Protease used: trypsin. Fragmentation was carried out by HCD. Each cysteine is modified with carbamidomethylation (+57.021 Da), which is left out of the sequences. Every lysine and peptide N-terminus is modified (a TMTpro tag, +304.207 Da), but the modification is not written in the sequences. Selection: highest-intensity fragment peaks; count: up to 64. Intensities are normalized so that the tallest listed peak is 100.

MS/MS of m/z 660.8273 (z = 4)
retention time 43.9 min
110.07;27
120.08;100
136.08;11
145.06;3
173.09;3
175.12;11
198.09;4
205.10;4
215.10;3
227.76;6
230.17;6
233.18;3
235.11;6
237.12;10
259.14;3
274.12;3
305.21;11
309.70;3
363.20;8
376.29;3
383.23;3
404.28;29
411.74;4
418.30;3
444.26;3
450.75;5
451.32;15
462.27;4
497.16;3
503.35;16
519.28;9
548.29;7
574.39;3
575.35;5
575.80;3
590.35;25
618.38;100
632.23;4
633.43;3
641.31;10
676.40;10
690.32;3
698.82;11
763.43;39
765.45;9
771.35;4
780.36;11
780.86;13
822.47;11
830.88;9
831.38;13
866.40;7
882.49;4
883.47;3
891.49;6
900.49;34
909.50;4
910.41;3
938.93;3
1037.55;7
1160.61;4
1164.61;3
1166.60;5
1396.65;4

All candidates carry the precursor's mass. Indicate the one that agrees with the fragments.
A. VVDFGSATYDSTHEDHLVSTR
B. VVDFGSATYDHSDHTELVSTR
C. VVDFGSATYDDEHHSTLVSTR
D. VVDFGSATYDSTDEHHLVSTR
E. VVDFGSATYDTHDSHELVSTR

Option C: VVDFGSATYDDEHHSTLVSTR. Count the b and y ions that match: 16 for A, 16 for B, 23 for C, 16 for D and 16 for E.

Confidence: 0.99
Annotated peaks: 618.38 is b3, 120.08 is imm F, 763.43 is y7, 900.49 is y8, 404.28 is b1, 110.07 is imm H, 503.35 is b2, 780.86 is y13^2+ isotope, 831.38 is y14^2+ isotope, 780.36 is y13^2+, 305.21 is intact tag, 136.08 is imm Y, 822.47 is b5, 175.12 is y1, 698.82 is y12^2+, 676.40 is y6, 641.31 is y11^2+, 830.88 is y14^2+, 519.28 is y9^2+, 765.45 is b4, 363.20 is y3, 866.40 is y15^2+, 1037.55 is y9, 891.49 is b6-H2O, 450.75 is y8^2+, 575.35 is y5, 1166.60 is y10, 462.27 is y4, 771.35 is y13-H2O^2+, 909.50 is b6, 1396.65 is y12, 882.49 is y8-H2O, 205.10 is int FG, 883.47 is y8-NH3, 215.10 is int VD, 376.29 is a1, 690.32 is y12-NH3^2+, 145.06 is int GS, 444.26 is y4-H2O, 259.14 is y2-NH3, 173.09 is int AT, 497.16 is int DDEH